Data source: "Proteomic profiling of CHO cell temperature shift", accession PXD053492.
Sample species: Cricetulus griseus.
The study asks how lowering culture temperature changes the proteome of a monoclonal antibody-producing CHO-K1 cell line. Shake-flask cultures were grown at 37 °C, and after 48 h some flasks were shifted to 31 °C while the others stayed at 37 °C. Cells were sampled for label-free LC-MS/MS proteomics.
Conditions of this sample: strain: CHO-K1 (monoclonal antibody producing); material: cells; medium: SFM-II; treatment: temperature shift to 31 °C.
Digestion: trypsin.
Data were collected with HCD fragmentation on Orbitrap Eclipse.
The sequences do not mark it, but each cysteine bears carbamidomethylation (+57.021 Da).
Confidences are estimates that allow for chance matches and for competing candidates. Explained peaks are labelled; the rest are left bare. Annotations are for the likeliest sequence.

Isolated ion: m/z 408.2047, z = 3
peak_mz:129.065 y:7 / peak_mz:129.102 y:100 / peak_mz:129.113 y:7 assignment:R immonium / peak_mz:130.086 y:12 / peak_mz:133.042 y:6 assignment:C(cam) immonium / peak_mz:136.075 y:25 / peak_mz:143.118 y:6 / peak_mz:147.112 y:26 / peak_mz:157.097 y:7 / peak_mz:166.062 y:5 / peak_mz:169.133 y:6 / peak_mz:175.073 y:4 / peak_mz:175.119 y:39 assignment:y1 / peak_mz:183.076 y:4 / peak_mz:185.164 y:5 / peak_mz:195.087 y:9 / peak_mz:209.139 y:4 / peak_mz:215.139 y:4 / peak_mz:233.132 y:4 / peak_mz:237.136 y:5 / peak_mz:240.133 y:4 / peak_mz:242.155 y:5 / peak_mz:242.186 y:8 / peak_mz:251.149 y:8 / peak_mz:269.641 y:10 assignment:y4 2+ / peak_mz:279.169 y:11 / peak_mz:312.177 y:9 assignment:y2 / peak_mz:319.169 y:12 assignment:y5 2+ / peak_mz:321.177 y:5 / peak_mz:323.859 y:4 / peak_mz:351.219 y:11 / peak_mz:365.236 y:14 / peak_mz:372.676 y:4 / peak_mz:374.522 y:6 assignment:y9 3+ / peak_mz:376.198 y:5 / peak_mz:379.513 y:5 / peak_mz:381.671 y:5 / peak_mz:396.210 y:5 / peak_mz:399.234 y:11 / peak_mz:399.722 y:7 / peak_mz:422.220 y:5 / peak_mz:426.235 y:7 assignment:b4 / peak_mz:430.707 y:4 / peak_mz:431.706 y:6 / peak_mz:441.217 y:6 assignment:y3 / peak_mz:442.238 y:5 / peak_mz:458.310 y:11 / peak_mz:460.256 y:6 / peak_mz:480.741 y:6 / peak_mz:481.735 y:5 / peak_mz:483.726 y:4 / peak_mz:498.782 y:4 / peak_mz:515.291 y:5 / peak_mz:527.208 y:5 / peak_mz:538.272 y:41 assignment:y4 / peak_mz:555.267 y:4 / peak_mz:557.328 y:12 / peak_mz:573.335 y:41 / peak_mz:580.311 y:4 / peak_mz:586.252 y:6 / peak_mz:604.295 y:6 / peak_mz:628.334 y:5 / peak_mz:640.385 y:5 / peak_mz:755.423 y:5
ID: TPVQCVPEHR
Conf.: 0.99
Could also be: nothing close
PTMs: only the fixed ones
Elemental formula: C51H83N17O16S
Monoisotopic mass: 1221.5924 Da
Precursor error: -0.1 ppm
Bond coverage: 7 of 9
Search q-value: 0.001